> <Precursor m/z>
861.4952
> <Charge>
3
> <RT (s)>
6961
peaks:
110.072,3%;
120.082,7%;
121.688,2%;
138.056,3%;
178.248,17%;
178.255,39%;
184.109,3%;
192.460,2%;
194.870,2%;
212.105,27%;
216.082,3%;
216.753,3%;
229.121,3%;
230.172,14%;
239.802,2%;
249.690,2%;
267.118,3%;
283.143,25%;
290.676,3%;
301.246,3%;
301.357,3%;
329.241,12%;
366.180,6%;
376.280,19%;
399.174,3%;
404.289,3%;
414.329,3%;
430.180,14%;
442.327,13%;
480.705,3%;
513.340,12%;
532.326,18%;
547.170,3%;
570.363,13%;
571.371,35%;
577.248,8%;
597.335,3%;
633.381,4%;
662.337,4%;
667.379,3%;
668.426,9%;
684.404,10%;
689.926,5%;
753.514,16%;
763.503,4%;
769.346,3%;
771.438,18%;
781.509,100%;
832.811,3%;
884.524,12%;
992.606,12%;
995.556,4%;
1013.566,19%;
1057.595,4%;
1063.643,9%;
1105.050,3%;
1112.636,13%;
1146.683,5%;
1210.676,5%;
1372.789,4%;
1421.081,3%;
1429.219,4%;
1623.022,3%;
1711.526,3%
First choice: [+229.1629]-VLEPLPNAM[+15.9949]FLVELSNGHK[+229.1629] (near certain, 99%)
Modifications: a TMT 6/10/11-plex tag on the N-terminus, oxidation on M9 and a TMT 6/10/11-plex tag on K19
Elemental formula: C112[13C]8H194N26[15N]2O32S
Calculated mass: 2581.4344 Da
Error: +11.4 ppm
Explained intensity: 74%
Cleavages seen: 16 of 18
Organism: Desulfitobacterium hafniense
Measured neutral mass: 2581.464 Da
Stretches of unproven order: P6-N7, F10-L11
What each peak is: b5 at 781.51 | b3 at 571.37 | int. PN at 212.11 | int. PNA at 283.14 | y7 at 1013.57 | y1 at 376.28 | y5 at 771.44 | a5 at 753.51 | int. PNAM[+15.9949] at 430.18 | intact tag at 230.17 | y8 at 1112.64 | b2 at 442.33 | y3 at 570.36 | y6 at 884.52 | y2 at 513.34 | b1 at 329.24 | b7 at 992.61 | y4 at 684.40 | b8 at 1063.64 | b4 at 668.43 | int. PNAM[+15.9949]F at 577.25 | immonium F at 120.08 | b9 at 1210.68 | b9-CH4SO at 1146.68 | y10 at 1372.79 | b5-H2O at 763.50 | y7-H2O at 995.56 | a1 at 301.25 | y4-NH3 at 667.38 | int. PN-CO at 184.11 | int. VE at 229.12 | a2 at 414.33 | immonium H at 110.07

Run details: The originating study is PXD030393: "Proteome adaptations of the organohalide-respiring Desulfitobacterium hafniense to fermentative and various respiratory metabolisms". This one is from Desulfitobacterium hafniense DCB-2. Recorded for this sample: strain: DCB-2; material: cells; extract: OFF-Gel peptide fraction; fraction: 05. Protein digestion was performed with trypsin. Measured on Orbitrap Fusion Lumos (HCD).